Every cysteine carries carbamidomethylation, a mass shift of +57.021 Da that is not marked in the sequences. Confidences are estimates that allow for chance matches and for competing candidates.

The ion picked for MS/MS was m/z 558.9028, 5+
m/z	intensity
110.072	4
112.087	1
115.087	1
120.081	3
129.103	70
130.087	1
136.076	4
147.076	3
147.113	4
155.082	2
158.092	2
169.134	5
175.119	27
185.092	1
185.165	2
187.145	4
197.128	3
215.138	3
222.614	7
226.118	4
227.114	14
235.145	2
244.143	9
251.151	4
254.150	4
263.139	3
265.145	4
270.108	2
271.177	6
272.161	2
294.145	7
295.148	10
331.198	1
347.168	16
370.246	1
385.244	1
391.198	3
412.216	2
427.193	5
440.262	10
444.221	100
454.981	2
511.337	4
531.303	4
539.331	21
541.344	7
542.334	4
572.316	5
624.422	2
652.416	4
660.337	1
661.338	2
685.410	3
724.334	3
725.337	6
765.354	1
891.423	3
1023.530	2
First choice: SRPVVITCVRPGGPADREGTIKPGDR, 0.90
Mass error: +2.1 ppm; Source protein: Glutamate receptor-interacting protein 1 (GRIP1, Q9Y3R0); Position in protein: 177-202; Organism: Homo sapiens; Neutral mass: 2789.478 Da; Order not fixed by the main ion series: S1-R2, P3-V4, T7-I21, G24-D25
Peak labels:
imm R-NH3	112.09
int. PG	155.08
y1-NH3	158.09
int. PV-CO	169.13
y1	175.12
int. IT-CO	187.15
int. PV	197.13
int. IT	215.14
y4++	222.61
int. GPA	226.12
b2-NH3	227.11
b2	244.14
int. GTI-H2O	254.15
int. PGD	270.11
int. GTI	272.16
y3	347.17
y4-NH3	427.19
b4	440.26
y4	444.22
a5	511.34
b5	539.33
y5	572.32
a6	624.42
b6	652.42

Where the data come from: Biological source: Homo sapiens. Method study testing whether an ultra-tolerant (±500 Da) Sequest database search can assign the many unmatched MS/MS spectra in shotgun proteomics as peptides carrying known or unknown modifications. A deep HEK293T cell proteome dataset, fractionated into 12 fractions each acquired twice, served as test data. Conditions of this sample: strain: HEK293T; material: cells; method: Q Exactive, data-dependent MS/MS. Proteolytic enzyme: trypsin. Fragmentation by HCD.